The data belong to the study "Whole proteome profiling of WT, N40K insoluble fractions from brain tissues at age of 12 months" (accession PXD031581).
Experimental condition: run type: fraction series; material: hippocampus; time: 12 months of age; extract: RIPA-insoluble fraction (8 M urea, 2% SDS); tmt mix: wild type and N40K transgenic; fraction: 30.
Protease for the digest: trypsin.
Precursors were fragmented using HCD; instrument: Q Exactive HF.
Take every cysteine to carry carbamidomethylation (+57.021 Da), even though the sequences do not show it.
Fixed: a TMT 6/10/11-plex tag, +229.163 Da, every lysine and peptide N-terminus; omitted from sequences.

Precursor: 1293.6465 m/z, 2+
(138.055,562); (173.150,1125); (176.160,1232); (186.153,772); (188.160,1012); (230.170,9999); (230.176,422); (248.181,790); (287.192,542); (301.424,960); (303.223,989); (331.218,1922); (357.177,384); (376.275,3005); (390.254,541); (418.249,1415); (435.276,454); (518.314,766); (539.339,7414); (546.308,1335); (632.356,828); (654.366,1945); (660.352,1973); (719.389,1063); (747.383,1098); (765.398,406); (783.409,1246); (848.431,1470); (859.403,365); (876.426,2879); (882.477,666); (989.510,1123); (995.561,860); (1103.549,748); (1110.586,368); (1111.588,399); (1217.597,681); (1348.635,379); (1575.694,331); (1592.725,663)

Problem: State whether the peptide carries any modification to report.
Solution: Negative.

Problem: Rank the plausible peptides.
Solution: TSQNSELNNMQDLVEDYK (99%)

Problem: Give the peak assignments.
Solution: 230.170 [intact tag] | 539.339 [y2] | 376.275 [y1] | 876.426 [b6] | 660.352 [b4] | 654.366 [y3] | 331.218 [b1] | 848.431 [a6] | 418.249 [b2] | 546.308 [b3] | 783.409 [y4] | 989.510 [b7] | 747.383 [b5] | 719.389 [a5] | 303.223 [a1] | 995.561 [y6] | 632.356 [a4] | 518.314 [a3] | 1103.549 [b8] | 1217.597 [b9] | 882.477 [y5] | 390.254 [a2] | 765.398 [y4-18] | 1111.588 [y7 13C] | 357.177 [int ELN] | 1348.635 [b10] | 1110.586 [y7] | 859.403 [b6-17]